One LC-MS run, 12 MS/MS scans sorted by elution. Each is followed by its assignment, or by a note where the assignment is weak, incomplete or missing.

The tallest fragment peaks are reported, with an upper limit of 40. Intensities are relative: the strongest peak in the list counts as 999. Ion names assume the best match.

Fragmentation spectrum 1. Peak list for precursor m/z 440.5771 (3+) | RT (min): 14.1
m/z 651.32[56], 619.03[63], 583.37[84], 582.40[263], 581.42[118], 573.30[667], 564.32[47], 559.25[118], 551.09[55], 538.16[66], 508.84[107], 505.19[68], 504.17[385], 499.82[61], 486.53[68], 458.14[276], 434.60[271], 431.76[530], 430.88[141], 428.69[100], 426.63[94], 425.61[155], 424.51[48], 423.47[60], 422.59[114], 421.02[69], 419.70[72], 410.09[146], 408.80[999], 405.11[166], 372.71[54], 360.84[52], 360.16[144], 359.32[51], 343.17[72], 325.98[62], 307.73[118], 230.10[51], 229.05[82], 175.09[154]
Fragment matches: 175.09: y1 +R; 405.11: y3 +TE; 504.17: y4 +V; 431.76: y7^2+ +RSD; 343.17: b1 +[+229.1629]-L; 307.73: b3^2+ +DR; 408.80: b5^2+ +SD; 508.84: b7^2+ +VT; 573.30: b8^2+ +E; 422.59: y7-H2O^2+; 458.14: b2 or b6^2+; 434.60: prec-H2O^3+; 505.19: y4 M+1
Likeliest peptide: [+229.1629]-LDRSDVTER
Conf.: 99%
Chemical formula: C51[13C]4H95N16[15N]O20 | From protein: Lon protease homolog 2, peroxisomal (LONP2, Q86WA8) | Protein's organism: Homo sapiens | Precursor neutral mass: 1318.709 Da | Order not fixed by the main ion series: S4-D5

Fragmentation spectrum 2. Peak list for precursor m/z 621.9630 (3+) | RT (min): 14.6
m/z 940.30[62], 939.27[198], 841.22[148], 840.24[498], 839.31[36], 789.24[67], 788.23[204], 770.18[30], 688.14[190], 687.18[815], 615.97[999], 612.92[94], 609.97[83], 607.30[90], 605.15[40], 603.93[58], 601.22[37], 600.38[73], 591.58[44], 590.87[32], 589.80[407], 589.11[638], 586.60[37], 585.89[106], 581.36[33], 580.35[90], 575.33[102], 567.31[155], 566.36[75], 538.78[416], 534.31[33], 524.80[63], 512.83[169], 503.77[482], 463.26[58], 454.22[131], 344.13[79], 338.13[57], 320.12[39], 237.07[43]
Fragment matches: 687.18: y6; 344.13: y6^2+; 788.23: y7 +T; 463.26: y8^2+ +H; 512.83: y9^2+ +V; 840.24: b5; 939.27: b6 +V; 538.78: b7^2+ +H; 589.11: b8^2+ +T; 454.22: y8-H2O^2+; 503.77: y9-H2O^2+; 580.35: b8-H2O^2+; 615.97: prec-H2O^3+; 688.14: y6 M+1; 789.24: y7 M+1; 841.22: b5 M+1; 940.30: b6 M+1
Likeliest peptide: [+229.1629]-TAYC[+57.0215]DVHTPPGC[+57.0215]TR
Conf.: 90%
Chemical formula: C75[13C]4H123N22[15N]O25S2 | From protein: Bromodomain-containing protein 1 (BRD1, O95696) | Protein's organism: Homo sapiens | Precursor neutral mass: 1862.867 Da | Order not fixed by the main ion series: T1-D5, P9-R14

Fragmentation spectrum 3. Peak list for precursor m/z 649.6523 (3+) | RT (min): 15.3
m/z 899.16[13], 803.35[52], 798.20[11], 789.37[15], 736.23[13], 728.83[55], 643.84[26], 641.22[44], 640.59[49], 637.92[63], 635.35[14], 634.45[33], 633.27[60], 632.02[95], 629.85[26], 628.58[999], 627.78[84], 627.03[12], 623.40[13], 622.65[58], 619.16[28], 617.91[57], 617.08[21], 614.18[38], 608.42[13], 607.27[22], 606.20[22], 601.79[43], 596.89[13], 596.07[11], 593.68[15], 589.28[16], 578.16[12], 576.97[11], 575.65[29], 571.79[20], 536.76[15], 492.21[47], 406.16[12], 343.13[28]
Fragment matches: no ion series assigned
Likeliest peptide: no confident match
Precursor neutral mass: 1945.935 Da

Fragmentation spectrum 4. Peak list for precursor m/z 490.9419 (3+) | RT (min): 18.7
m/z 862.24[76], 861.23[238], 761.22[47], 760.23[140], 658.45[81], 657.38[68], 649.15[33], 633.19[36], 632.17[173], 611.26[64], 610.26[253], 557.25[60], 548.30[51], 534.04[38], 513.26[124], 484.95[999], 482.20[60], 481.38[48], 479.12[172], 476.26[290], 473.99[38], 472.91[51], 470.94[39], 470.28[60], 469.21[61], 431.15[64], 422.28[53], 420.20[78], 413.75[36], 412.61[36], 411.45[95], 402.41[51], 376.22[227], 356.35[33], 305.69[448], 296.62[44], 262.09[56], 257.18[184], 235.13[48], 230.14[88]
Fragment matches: no ion series assigned
Likeliest peptide: unknown
Precursor neutral mass: 1469.804 Da

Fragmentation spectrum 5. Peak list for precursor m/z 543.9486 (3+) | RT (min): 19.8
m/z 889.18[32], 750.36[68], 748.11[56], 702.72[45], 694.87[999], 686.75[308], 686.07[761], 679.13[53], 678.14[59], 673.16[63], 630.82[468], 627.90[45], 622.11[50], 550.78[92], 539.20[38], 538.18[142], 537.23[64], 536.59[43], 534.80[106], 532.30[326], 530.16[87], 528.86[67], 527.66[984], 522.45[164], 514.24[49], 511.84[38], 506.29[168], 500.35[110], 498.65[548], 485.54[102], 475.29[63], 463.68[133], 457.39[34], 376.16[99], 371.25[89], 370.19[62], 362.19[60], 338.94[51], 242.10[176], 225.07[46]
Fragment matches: 376.16: y1 +K[+229.1629]; 750.36: y5; 527.66: b8^2+; 627.90: b10^2+ +EA; 475.29: b7-H2O^2+; 538.18: prec-H2O^3+
Likeliest peptide: [+229.1629]-VEAM[+15.9949]GM[+15.9949]SSEAK[+229.1629]
Conf.: 90%
Chemical formula: C61[13C]8H118N14[15N]2O24S2 | From protein: Titin (TTN, Q8WZ42) | Protein's organism: Homo sapiens | Precursor neutral mass: 1628.824 Da | Order not fixed by the main ion series: V1-M6, E9-A10

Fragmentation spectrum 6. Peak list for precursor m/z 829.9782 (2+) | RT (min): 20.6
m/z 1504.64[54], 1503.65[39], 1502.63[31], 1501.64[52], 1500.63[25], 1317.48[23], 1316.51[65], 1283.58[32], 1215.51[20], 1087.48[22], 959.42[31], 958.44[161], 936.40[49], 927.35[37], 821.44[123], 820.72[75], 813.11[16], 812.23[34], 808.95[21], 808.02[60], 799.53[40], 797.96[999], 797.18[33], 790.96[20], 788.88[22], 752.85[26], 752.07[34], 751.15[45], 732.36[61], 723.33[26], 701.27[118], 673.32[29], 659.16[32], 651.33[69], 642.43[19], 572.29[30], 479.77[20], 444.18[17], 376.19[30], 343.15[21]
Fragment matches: no ion series assigned
Likeliest peptide: none found
Precursor neutral mass: 1657.942 Da

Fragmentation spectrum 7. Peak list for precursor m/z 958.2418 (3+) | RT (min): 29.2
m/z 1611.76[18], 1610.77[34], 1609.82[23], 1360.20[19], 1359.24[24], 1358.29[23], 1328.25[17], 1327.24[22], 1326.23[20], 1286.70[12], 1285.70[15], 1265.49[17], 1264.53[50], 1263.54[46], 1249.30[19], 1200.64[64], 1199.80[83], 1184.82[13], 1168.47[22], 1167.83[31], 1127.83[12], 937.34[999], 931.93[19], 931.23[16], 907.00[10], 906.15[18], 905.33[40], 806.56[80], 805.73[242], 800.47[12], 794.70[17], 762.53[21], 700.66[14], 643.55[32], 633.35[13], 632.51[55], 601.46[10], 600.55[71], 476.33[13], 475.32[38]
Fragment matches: 475.32: y2 +VK[+229.1629]; 643.55: y7^2+; 1609.82: y10 +PLN; 805.73: y10^2+; 1263.54: b7; 632.51: b7^2+; 1199.80: b15^2+; 476.33: y2 M+1
Likeliest peptide: [+229.1629]-M[+15.9949]EIATK[+229.1629]DPLNPIK[+229.1629]QDVK[+229.1629]
Conf.: 90%
Chemical formula: C117[13C]16H226N26[15N]4O36S | From protein: Inorganic pyrophosphatase (PPA1, Q15181) | Protein's organism: Homo sapiens | Precursor neutral mass: 2871.704 Da | Order not fixed by the main ion series: M1-D7, P8-N10, P11-D15, V16-K17

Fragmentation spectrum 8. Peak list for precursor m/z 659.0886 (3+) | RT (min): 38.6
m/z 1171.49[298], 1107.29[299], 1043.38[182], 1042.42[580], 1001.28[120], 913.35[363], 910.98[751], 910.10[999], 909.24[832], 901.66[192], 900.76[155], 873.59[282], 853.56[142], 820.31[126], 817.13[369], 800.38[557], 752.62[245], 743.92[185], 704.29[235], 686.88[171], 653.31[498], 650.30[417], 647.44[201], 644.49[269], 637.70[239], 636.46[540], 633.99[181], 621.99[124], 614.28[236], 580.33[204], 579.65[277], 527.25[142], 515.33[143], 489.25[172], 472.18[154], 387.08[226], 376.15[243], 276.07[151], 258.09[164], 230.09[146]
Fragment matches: 376.15: y1 +K[+229.1629]; 489.25: y2 +L; 704.29: y4 +TN; 752.62: y9^2+; 817.13: y10^2+ +E; 472.18: b2 +[+229.1629]-LE; 515.33: b5^2+ +SIK[+229.1629]; 579.65: b6^2+ +E; 636.46: b7^2+ +I; 686.88: b8^2+ +T; 800.38: b10^2+ +NL; 653.31: prec-H2O^3+
Likeliest peptide: [+229.1629]-LESIK[+229.1629]EITNLK[+229.1629]
Conf.: 85%
Chemical formula: C81[13C]12H162N17[15N]3O25 | From protein: Early endosome antigen 1 (EEA1, Q15075) | Protein's organism: Homo sapiens | Precursor neutral mass: 1974.244 Da | Order not fixed by the main ion series: S3-K5

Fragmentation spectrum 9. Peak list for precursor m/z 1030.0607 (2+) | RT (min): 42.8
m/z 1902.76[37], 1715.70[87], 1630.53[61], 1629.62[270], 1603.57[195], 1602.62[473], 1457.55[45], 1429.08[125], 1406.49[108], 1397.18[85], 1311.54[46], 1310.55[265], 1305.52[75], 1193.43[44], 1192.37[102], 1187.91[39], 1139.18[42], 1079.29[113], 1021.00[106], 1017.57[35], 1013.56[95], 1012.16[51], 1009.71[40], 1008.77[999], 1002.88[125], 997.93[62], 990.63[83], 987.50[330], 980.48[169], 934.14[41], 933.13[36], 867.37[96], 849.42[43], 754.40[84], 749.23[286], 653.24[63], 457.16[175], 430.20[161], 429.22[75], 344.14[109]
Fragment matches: 430.20: y4; 749.23: y7 +FGD; 1079.29: y10 +SQD; 1192.37: y11 +I; 1305.52: y12 +I; 1406.49: y13 +T; 1602.62: y15 +PV; 1715.70: y16 +L; 344.14: b1 +[+229.1629]-N; 457.16: b2 +L; 653.24: b4 +PV; 754.40: b5 +T; 867.37: b6 +I; 980.48: b7 +I; 1310.55: b10 +SQD; 1457.55: b11 +F; 1629.62: b13 +GD; 849.42: b6-H2O; 429.22: a2; 1021.00: prec-H2O^2+; 1193.43: y11 M+1; 1311.54: b10 M+1; 1603.57: y15 M+1; 1630.53: b13 M+1
Likeliest peptide: [+229.1629]-NLPVTIISQDFGDASPR
Conf.: 99%
Chemical formula: C88[13C]4H148N23[15N]O29 | From protein: Caspase recruitment domain-containing protein 11 (CARD11, Q9BXL7) | Protein's organism: Homo sapiens | Precursor neutral mass: 2058.107 Da | Order not fixed by the main ion series: P3-V4, S8-D10, G12-D13, A14-R17

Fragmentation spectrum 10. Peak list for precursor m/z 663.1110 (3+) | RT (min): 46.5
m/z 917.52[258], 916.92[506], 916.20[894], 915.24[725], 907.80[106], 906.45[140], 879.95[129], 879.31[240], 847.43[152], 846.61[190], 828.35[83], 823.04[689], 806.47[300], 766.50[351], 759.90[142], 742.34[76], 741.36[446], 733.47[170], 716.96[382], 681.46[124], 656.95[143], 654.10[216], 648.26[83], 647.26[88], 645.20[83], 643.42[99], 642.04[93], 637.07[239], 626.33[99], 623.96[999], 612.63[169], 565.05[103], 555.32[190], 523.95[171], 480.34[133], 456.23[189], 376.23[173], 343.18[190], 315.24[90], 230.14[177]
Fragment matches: 376.23: y1 +K[+229.1629]; 733.47: y2 +K[+229.1629]; 846.61: y3 +L; 480.34: y4^2+ +L; 523.95: y5^2+ +S; 623.96: y7^2+ +SL; 681.46: y8^2+ +D; 716.96: y9^2+ +A; 766.50: y10^2+ +V; 823.04: y11^2+ +L; 343.18: b1 +[+229.1629]-I; 456.23: b2 +L; 555.32: b3 +V; 626.33: b4 +A; 741.36: b5 +D; 828.35: b6 +S; 806.47: b11^2+; 315.24: a1; 742.34: b5 M+1
Likeliest peptide: [+229.1629]-ILVADSLSLLK[+229.1629]K[+229.1629]
Conf.: 99%
Chemical formula: C84[13C]12H170N17[15N]3O23 | From protein: Vacuolar protein sorting-associated protein 41 homolog (VPS41, P49754) | Protein's organism: Homo sapiens | Precursor neutral mass: 1986.311 Da | Order not fixed by the main ion series: none

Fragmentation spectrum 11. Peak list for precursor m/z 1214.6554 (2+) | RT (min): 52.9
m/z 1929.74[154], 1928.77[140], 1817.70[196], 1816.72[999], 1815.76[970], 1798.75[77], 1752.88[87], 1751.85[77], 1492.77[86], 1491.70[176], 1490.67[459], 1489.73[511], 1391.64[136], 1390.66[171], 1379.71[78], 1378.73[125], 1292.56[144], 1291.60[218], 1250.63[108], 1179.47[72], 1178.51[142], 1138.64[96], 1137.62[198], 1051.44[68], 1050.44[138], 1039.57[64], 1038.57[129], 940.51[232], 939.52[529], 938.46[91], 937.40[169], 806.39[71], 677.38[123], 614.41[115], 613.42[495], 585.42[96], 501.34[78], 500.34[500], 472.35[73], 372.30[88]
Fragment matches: 677.38: y6; 937.40: y8 +ME; 1050.44: y9 +I; 1178.51: y10 +Q; 1291.60: y11 +L; 1390.66: y12 +V; 1489.73: y13 +V; 1815.76: y16 +PND; 1928.77: y17 +L; 372.30: b2 +[+229.1629]-AA; 500.34: b3 +Q; 613.42: b4 +L; 939.52: b7 +PND; 1038.57: b8 +V; 1137.62: b9 +V; 1250.63: b10 +L; 1378.73: b11 +Q; 1751.85: b14 +IME; 1798.75: y16-NH3; 472.35: a3; 585.42: a4; 501.34: b3 M+1; 614.41: b4 M+1; 938.46: y8 M+1; 940.51: b7 M+1; 1039.57: b8 M+1; 1051.44: y9 M+1; 1138.64: b9 M+1; 1179.47: y10 M+1; 1292.56: y11 M+1; 1379.71: b11 M+1; 1391.64: y12 M+1; 1490.67: y13 M+1; 1752.88: b14 M+1; 1816.72: y16 M+1; 1929.74: y17 M+1
Likeliest peptide: [+229.1629]-AAQLPNDVVLQIMELC[+57.0215]GATR
Conf.: 99%
Chemical formula: C101[13C]4H179N28[15N]O32S2 | From protein: RalBP1-associated Eps domain-containing protein 1 (REPS1, Q96D71) | Protein's organism: Homo sapiens | Precursor neutral mass: 2427.296 Da | Order not fixed by the main ion series: A1-A2, P5-D7, M13-E14, L15-R20

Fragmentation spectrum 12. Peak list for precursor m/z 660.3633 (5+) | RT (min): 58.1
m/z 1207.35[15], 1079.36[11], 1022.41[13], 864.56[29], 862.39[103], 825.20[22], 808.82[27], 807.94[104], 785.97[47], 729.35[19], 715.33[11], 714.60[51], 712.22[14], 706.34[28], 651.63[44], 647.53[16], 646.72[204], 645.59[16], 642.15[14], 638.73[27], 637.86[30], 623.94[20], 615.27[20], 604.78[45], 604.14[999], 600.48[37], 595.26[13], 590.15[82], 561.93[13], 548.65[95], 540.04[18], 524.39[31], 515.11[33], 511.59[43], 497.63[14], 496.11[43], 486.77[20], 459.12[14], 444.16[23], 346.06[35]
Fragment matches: 807.94: y15^2+; 864.56: y16^2+ +I; 444.16: b2 +[+229.1629]-VD; 785.97: b12^2+; 600.48: b14^3+ +ID; 646.72: y18-H2O^3+ or y18-NH3^3+
Likeliest peptide: [+229.1629]-VDLHLLNHDGNIIDAASIAAIVALC[+57.0215]HFR
Conf.: 90%
Chemical formula: C144[13C]4H238N41[15N]O41S | From protein: Exosome complex component RRP45 (EXOSC9, Q06265) | Protein's organism: Homo sapiens | Precursor neutral mass: 3296.780 Da | Order not fixed by the main ion series: V1-D2, L3-I12, A15-R28

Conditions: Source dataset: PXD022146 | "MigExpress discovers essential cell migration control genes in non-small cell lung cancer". The specimen is from Homo sapiens. Proteomes of 54 non-small cell lung cancer cell lines, classed by measured migration speed, were profiled to find genes whose expression differs between fast- and slow-migrating cells. Cell lines were multiplexed with TMT10plex together with a pooled reference, and each plex was fractionated before LC-MS. Recorded for this sample: material: cultured cells (cell lysate); medium: RPMI with 10% FBS. Enzyme used for proteolysis: trypsin. Acquired on Orbitrap Fusion Lumos with CID. Fragment m/z values are accurate only to about 0.5.